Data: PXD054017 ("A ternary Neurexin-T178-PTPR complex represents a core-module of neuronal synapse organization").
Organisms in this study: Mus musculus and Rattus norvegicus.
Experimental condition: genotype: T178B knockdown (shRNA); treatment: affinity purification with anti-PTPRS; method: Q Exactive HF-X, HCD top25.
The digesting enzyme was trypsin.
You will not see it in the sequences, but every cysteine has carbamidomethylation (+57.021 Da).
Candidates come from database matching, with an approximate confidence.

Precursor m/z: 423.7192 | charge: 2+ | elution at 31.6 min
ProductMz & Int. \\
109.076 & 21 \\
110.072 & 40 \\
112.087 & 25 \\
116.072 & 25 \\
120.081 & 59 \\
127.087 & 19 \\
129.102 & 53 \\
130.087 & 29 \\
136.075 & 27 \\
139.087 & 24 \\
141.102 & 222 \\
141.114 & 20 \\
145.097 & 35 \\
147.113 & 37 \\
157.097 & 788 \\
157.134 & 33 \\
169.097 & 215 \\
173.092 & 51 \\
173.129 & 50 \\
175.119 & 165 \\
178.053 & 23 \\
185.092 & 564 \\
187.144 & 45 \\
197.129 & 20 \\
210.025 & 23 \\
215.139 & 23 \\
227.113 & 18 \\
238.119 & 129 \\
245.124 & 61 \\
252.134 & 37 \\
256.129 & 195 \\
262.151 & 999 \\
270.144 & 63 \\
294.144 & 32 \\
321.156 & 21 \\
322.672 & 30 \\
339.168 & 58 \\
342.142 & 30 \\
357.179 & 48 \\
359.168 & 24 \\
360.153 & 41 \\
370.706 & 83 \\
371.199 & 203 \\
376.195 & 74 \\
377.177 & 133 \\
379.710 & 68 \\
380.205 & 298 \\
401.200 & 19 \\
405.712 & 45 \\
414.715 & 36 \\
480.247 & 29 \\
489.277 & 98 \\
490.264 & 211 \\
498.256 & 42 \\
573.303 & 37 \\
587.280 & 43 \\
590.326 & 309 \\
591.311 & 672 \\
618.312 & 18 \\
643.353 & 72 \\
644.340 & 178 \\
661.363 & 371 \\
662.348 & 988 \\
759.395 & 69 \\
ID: SPAIESSR
Estimated confidence: 98%
Lower-ranked matches: none in contention
Modified residues: none
Formula: C34H59N11O14
Calculated mass: 845.4243 Da
Intensity explained: 70%
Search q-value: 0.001
Protein match: Zinc finger CCCH-type antiviral protein 1 (Zc3hav1, Q8K3Y6)
Residues: 555-562
Taxon: Rattus norvegicus
Observed mass: 845.424 Da
Peak annotations: 175.119 -> y1, 262.151 -> y2, 591.311 -> y5, 662.348 -> y6, 759.395 -> y7, 380.205 -> y7++, 185.092 -> b2, 256.129 -> b3, 498.256 -> b5, 245.124 -> y2-NH3, 573.303 -> y5-H2O, 644.340 -> y6-H2O, 322.672 -> y6-H2O++, 371.199 -> y7-H2O++, 238.119 -> b3-H2O, 480.247 -> b5-H2O, 157.097 -> a2, 414.715 -> precursor-H2O++, 141.102 -> int PA-CO, 169.097 -> int PA, 401.200 -> int AIES, 112.087 -> imm. R-NH3